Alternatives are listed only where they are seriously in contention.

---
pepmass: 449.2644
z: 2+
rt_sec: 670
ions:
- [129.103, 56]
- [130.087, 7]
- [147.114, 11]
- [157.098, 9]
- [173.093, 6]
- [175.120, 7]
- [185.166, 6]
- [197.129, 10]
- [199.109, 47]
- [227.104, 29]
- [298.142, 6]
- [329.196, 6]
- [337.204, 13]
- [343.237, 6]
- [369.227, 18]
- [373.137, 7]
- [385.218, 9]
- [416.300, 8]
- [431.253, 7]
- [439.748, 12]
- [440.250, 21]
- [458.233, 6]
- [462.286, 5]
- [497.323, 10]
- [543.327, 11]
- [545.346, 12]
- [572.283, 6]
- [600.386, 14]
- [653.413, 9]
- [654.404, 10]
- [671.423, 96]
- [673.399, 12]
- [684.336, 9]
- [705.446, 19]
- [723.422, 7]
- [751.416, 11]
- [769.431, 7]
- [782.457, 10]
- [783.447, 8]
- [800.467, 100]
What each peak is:
147.114 → y1 +K
343.237 → y3 +PV
600.386 → y5 +TR
671.423 → y6 +A
800.467 → y7 +E
227.104 → b2 +PE
298.142 → b3 +A
751.416 → b7
129.103 → y1-H2O
130.087 → y1-NH3
653.413 → y6-H2O
782.457 → y7-H2O
783.447 → y7-NH3
199.109 → a2
723.422 → a7
173.093 → internal-AT
197.129 → internal-PV
329.196 → internal-ATR
Hits:
1. PEATRPVK [99%]
Mods: none
Elemental formula: C39H68N12O12
Theoretical neutral mass: 896.5080 Da
Precursor mass error: +7.0 ppm
Explained intensity: 67%
Bonds covered: 5 of 7
From protein: Succinate dehydrogenase / fumarate reductase flavoprotein subunit (SAMN02745219_03089, A0A1M6L904)
Protein positions: 46-53
Cleavage: one end was not made by the enzyme

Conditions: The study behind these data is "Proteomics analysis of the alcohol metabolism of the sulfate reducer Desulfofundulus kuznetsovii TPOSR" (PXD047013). Material from Desulfofundulus sp. TPOSR was analysed. Conditions of this sample: strain: TPOSR (DSM 110707); genome: GCF_011393055.1; material: cells; time: mid-exponential phase. Proteolytic enzyme: trypsin. For these measurements the instrument was Orbitrap Exploris 480 and fragmentation was done by HCD.